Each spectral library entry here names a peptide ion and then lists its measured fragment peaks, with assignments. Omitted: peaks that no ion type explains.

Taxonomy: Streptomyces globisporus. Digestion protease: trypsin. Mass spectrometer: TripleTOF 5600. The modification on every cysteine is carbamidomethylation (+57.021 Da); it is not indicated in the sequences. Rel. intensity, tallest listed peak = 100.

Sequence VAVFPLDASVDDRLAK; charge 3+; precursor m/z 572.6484
72.083;36.25[immonium V] 86.098;27.08[immonium L/I] 120.080;16.13[immonium F] 143.116;27.86[a2] 171.116;76.17[b2]
217.136;15.82[internal-FP-28] 245.129;9.72[internal-FP] 247.144;9.03[internal-VF] 270.185;17.43[b3] 326.172;18.52[internal-PLD]
545.282;5.37[y10(2+)] 602.360;9.48[y5] 650.345;100.00[y12(2+)] 717.393;9.68[y6] 723.884;47.66[y13(2+)]
773.422;35.55[y14(2+)] 808.930;24.73[y15(2+)] 816.462;5.98[y7] 900.473;7.74[b9] 903.494;5.25[y8]
974.542;15.34[y9] 1089.566;16.39[y10] 1202.647;12.07[y11] 1299.696;13.50[y12]
Estimated confidence: confident, 99%

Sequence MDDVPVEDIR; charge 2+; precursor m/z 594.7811
72.083;3.17[immonium V] 104.055;22.94[immonium M] 175.122;12.04[y1] 219.080;5.14[a2] 247.072;10.21[b2]
288.203;31.79[y2] 326.171;3.82[internal-PVE] 362.100;48.32[b3] 364.700;3.65[y6(2+)] 403.237;3.20[y3]
433.171;13.72[a4] 461.169;9.64[b4] 532.269;2.43[y4] 631.339;4.04[y5] 728.390;100.00[y6]
827.461;10.03[y7] 942.484;3.53[y8] 1057.525;2.58[y9]
Estimated confidence: confident, 99%

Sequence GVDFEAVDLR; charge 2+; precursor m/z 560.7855
72.083;11.60[immonium V] 86.099;17.27[immonium L/I] 120.082;28.76[immonium F] 129.104;100.00[a2] 157.098;52.64[b2]
271.176;7.23[y2-17] 272.121;24.83[b3] 288.207;75.20[y2] 403.225;11.59[y3] 502.301;10.11[y4]
551.771;4.81[parent-18(2+)] 556.301;6.08[y5-17] 573.334;55.91[y5] 702.379;52.20[y6] 718.336;5.86[b7]
849.455;21.12[y7] 946.473;5.90[y8-18] 964.469;33.50[y8]
Estimated confidence: confident, 99%

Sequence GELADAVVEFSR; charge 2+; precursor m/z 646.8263
86.098;93.25[immonium L/I] 120.083;6.95[immonium F] 159.079;37.44[a2] 175.121;19.68[y1] 187.071;82.71[b2]
245.120;7.38[y2-17] 262.154;15.77[y2] 286.138;9.32[internal-DAV] 300.155;86.05[b3] 343.196;7.24[a4]
371.192;20.81[b4] 392.199;5.68[y3-17] 409.213;19.94[y3] 486.224;5.95[b5] 538.261;47.01[y4]
637.321;91.90[y5] 736.397;42.32[y6] 789.441;5.98[y7-18] 807.426;72.17[y7] 922.456;100.00[y8]
1106.587;25.87[y10]
Estimated confidence: confident, 99%